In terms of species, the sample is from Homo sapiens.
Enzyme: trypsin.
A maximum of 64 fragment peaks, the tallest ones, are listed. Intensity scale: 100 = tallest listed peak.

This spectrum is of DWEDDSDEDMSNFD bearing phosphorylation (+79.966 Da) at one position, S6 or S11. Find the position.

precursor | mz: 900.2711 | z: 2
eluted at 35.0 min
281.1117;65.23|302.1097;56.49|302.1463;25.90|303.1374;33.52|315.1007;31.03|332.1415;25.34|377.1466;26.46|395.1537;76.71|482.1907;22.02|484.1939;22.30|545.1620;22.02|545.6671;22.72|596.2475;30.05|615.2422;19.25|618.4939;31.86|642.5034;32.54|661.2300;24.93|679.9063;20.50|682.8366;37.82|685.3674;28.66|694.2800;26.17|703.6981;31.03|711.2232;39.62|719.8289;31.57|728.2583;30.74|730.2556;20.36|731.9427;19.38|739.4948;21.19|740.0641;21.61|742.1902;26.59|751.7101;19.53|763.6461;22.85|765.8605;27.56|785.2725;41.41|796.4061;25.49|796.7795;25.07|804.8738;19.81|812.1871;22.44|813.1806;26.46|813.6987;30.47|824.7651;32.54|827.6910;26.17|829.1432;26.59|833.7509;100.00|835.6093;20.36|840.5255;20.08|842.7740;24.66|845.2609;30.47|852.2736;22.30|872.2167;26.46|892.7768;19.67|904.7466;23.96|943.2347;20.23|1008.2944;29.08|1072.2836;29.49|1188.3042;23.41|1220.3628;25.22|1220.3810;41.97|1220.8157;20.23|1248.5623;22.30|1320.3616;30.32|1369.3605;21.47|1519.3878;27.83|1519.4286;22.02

There is a fit between y_4 at 482.1907, y_6 at 728.2583 and b_8 at 1072.2836 and S6, and none between y_4 at 482.1907, y_6 at 728.2583 and b_8 at 1072.2836 and S11. The answer is S6, corresponding to DWEDDS[+79.9663]DEDMSNFD.

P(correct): 99%
Peak labels:
y_2	281.1117
y_3	395.1537
y_4	482.1907
y_6	728.2583
y_11	1369.3605
b_2	302.1097
b_7	943.2347
b_8	1072.2836
b_12	1519.4286
y_3-18	377.1466
y_6-17	711.2232
b_7-98	845.2609
b_10-98	1220.3628